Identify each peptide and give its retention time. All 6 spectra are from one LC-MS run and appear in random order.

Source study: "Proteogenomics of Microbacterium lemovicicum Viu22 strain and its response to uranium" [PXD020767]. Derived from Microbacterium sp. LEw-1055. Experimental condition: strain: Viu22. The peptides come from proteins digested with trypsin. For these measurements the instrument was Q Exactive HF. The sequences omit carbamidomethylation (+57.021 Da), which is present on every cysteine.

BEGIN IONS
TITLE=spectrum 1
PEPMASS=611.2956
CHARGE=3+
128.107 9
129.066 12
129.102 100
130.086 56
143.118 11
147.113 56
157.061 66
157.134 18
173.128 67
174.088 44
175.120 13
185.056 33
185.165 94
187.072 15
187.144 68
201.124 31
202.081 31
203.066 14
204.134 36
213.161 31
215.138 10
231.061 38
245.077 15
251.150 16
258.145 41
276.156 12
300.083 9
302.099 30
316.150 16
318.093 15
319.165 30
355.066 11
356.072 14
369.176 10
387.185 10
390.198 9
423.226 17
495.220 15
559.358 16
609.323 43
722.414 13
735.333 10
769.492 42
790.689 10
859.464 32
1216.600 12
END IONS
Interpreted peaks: [(147.11, "y1 +K"), (276.16, "y2 +E"), (423.23, "y3 +F"), (609.32, "y5 +SV"), (722.41, "y6 +I"), (859.46, "y7 +H"), (1216.60, "y10 +DEL"), (202.08, "b2 +NS"), (129.10, "y1-H2O"), (130.09, "y1-NH3"), (258.15, "y2-H2O"), (185.06, "b2-NH3"), (300.08, "b3-NH3"), (174.09, "a2"), (302.10, "int. DDA"), (318.09, "int. SDD"), (495.22, "int. DELH")]
Top hit: NSDDAIDELHISVFEK
Estimated probability: 99%
Not ruled out: none
Eluted at 86.5 min

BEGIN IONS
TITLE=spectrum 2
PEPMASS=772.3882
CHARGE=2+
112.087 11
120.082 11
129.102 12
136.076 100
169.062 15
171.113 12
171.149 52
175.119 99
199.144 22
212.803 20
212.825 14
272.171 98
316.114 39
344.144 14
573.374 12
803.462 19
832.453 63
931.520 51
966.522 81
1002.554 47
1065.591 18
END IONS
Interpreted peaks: [(175.12, "y1 +R"), (573.37, "y5"), (803.46, "y7 +TE"), (966.52, "y8 +Y"), (1065.59, "y9 +V"), (316.11, "b3 +EGE"), (169.06, "b2-H2O"), (171.15, "int. VV-CO"), (199.14, "int. VV"), (112.09, "imm. R-NH3"), (136.08, "imm. Y")]
Top hit: EGEYVYTESVVLR
Estimated probability: 99%
Not ruled out: none
Eluted at 73.2 min

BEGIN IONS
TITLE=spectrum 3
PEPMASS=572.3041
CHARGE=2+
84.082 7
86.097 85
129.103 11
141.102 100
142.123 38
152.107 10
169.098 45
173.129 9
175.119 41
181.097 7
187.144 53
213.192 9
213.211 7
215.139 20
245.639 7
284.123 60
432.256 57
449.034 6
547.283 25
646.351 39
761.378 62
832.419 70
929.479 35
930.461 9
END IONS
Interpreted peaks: [(175.12, "y1 +R"), (432.26, "y4 +GTV"), (547.28, "y5 +D"), (646.35, "y6 +V"), (761.38, "y7 +D"), (832.42, "y8 +A"), (215.14, "b2 +LT"), (187.14, "a2"), (141.10, "int. PA-CO"), (169.10, "int. PA"), (284.12, "int. PAD"), (86.10, "imm. L/I")]
Top hit: LTPADVDGTVR
Estimated probability: 99%
Not ruled out: none
Eluted at 44.3 min

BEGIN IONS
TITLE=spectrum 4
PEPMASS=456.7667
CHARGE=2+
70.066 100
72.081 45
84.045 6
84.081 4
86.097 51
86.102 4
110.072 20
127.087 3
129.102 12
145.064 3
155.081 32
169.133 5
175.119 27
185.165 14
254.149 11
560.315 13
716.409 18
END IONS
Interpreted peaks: [(175.12, "y1 +R"), (560.32, "y5"), (716.41, "y7 +GV"), (254.15, "b3 +VPG"), (169.13, "a2"), (127.09, "int. PG-CO"), (155.08, "int. PG"), (70.07, "imm. P"), (72.08, "imm. V"), (84.05, "imm. Q-NH3")]
Top hit: VPGVGTQVR
Estimated probability: 99%
Not ruled out: none
Eluted at 27.7 min

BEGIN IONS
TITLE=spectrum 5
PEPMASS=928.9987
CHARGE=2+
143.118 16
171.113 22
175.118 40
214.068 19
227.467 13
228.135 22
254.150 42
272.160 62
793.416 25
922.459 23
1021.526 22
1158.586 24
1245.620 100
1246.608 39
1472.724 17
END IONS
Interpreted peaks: [(175.12, "y1 +R"), (793.42, "y6"), (922.46, "y7 +E"), (1021.53, "y8 +V"), (1158.59, "y9 +H"), (1245.62, "y10 +S"), (171.11, "b2 +GI"), (272.16, "b3 +T"), (254.15, "b3-H2O"), (143.12, "a2"), (228.14, "int. IN")]
Top hit: GITINISHVEYETPKR
Estimated probability: 99%
Not ruled out: none
Eluted at 55.1 min

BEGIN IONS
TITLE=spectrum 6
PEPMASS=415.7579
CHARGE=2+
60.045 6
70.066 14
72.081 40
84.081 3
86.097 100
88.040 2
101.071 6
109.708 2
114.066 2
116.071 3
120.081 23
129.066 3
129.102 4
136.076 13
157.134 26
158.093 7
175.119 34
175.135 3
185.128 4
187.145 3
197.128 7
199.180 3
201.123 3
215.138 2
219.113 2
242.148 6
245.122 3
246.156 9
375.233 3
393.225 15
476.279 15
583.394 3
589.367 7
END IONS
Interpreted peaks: [(175.12, "y1 +R"), (375.23, "y3 +LS"), (476.28, "y4 +T"), (589.37, "y5 +L"), (129.07, "b2 +GA"), (242.15, "b3 +L"), (158.09, "y1-NH3"), (245.12, "y2-NH3"), (101.07, "a2"), (157.13, "int. AL-CO"), (185.13, "int. AL"), (187.15, "int. LT-CO"), (197.13, "int. LT-H2O"), (201.12, "int. LS"), (215.14, "int. LT"), (60.05, "imm. S"), (86.10, "imm. L/I")]
Top hit: GALLTLSR
Estimated probability: 99%
Not ruled out: none
Eluted at 54.1 min